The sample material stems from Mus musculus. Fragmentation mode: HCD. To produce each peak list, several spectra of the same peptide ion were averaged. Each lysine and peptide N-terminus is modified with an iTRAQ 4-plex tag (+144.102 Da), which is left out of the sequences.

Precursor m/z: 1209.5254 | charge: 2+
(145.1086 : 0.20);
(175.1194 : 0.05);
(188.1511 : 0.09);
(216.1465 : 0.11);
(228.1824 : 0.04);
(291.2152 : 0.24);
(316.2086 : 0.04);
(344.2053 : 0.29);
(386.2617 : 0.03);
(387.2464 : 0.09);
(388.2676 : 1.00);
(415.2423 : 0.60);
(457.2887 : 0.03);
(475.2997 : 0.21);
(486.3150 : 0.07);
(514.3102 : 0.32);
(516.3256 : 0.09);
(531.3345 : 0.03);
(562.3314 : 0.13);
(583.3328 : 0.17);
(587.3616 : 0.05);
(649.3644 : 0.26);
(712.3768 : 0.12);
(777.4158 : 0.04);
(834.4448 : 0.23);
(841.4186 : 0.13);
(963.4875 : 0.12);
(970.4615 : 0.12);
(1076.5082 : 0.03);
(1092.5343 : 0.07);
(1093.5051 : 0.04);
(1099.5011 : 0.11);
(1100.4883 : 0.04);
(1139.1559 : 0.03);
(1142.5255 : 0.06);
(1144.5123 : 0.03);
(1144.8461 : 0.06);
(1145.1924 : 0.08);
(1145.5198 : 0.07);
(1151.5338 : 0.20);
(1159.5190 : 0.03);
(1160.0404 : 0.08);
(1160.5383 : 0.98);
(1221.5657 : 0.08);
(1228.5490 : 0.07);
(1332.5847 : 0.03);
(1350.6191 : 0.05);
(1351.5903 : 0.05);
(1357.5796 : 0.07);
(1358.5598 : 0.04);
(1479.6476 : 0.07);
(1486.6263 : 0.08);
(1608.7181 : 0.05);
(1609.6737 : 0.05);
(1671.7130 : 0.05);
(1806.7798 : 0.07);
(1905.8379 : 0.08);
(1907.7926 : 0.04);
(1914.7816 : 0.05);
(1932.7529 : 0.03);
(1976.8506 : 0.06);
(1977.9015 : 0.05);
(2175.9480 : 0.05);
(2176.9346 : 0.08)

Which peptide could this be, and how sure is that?
AQAVS[+79.9663]EEEEEEEGQSSSPK (confidence 99%)

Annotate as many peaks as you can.
y1 +K	291.2152
y2 +P	388.2676
y3 +S	475.2997
y4 +S	562.3314
y5 +S	649.3644
y6 +Q	777.4158
y7 +G	834.4448
y8 +E	963.4875
y9 +E	1092.5343
y10 +E	1221.5657
y11 +E	1350.6191
y12 +E	1479.6476
b1 +A	216.1465
b2 +Q	344.2053
b3 +A	415.2423
b4 +V	514.3102
y3-H2O	457.2887
y15-H3PO4	1806.7798
y16-H3PO4	1905.8379
b5-H3PO4	583.3328
b6-H3PO4	712.3768
b7-H3PO4	841.4186
b8-H3PO4	970.4615
b9-H3PO4	1099.5011
b10-H3PO4	1228.5490
b11-H3PO4	1357.5796
b12-H3PO4	1486.6263
b14-H3PO4	1671.7130
a1	188.1511
a2	316.2086
a3	387.2464
a4	486.3150
prec-H3PO4(2+)	1160.5383
tag ion	145.1086
b9-H3PO4 iso1	1100.4883

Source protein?
ATP-dependent RNA helicase DDX24 (Ddx24, Q9ESV0), residues 76 to 94.